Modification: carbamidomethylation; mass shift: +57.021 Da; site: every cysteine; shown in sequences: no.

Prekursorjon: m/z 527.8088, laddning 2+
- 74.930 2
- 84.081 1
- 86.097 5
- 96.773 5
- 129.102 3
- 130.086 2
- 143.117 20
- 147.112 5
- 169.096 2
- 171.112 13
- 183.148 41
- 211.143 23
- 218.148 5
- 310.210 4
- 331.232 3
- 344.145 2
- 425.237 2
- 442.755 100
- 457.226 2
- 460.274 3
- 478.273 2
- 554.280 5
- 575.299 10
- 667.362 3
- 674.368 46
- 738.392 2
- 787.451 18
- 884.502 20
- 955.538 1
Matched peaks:
- 147.112: y1
- 218.148: y2
- 331.232: y3
- 460.274: y4
- 575.299: y5
- 674.368: y6
- 787.451: y7
- 884.502: y8
- 442.755: y8(2+)
- 955.538: y9
- 478.273: y9(2+)
- 171.112: b2
- 129.102: y1-H2O
- 130.086: y1-NH3
- 143.117: a2
- 169.096: int AP
- 183.148: int PI-CO
- 211.143: int PI
- 310.210: int PIV
- 344.145: int VDE
- 425.237: int PIVD
- 457.226: int IVDE
- 554.280: int PIVDE
- 667.362: int PIVDEI
- 84.081: imm. K-NH3
- 86.097: imm. L/I
Interpretation: VAPIVDEIAK [high, 99%]
Monoisotopic mass: 1053.6070 Da
Backbone bonds with an ion: 9 of 9
Observed mass: 1053.603 Da

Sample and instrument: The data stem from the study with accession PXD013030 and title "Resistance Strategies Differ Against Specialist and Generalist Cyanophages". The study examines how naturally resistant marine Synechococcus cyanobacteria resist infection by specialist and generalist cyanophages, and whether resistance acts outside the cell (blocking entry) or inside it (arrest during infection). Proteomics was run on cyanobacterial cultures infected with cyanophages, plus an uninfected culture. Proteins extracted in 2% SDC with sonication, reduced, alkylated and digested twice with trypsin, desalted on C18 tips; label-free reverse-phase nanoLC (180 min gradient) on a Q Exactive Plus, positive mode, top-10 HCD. The sample: organism: Synechococcus; treatment: cyanophage infection. Digest: trypsin. Fragmentation = HCD.